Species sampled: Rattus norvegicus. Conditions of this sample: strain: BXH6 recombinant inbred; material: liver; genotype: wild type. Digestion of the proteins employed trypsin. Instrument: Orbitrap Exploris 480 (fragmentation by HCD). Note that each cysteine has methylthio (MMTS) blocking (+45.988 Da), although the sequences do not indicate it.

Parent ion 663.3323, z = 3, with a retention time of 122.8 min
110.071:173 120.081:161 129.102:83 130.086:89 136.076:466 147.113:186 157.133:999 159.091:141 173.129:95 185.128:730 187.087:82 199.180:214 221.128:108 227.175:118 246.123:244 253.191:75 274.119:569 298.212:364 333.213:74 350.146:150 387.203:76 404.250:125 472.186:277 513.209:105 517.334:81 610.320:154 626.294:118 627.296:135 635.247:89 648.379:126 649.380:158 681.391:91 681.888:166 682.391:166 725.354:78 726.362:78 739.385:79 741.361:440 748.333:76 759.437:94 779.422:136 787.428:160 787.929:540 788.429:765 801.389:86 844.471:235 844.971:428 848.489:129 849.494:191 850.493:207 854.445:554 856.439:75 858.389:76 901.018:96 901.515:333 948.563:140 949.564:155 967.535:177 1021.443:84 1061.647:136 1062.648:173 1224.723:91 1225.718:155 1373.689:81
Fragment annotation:
- 147.113: y1+ +K
- 333.213: y3+ +SV
- 610.320: y5+ +NY
- 741.361: y6+ +M
- 854.445: y7+ +I
- 967.535: y8+ +I
- 1373.689: y12+
- 801.389: y14++ +PM
- 274.119: b2+ +SW
- 387.203: b3+ +L
- 858.389: b8+
- 1021.443: b9+ +Y
- 129.102: y1-H2O+
- 130.086: y1-NH3+
- 246.123: a2+
- 472.186: int. PMGAD
- 635.247: int. PMGADY
- 136.076: Imm-Y
- 159.091: Imm-W
Likeliest peptide: SWLPMGADYIIMNYSVK - very high
Modified residues: none
Calculated monoisotopic mass: 1986.9583 Da
Mass error: +8.4 ppm
Backbone bonds with an ion: 10 of 16
Protein match: StAR-related lipid transfer domain containing 10 (Stard10, Q5BJN1)
Location: 210-226
Measured neutral mass: 1986.975 Da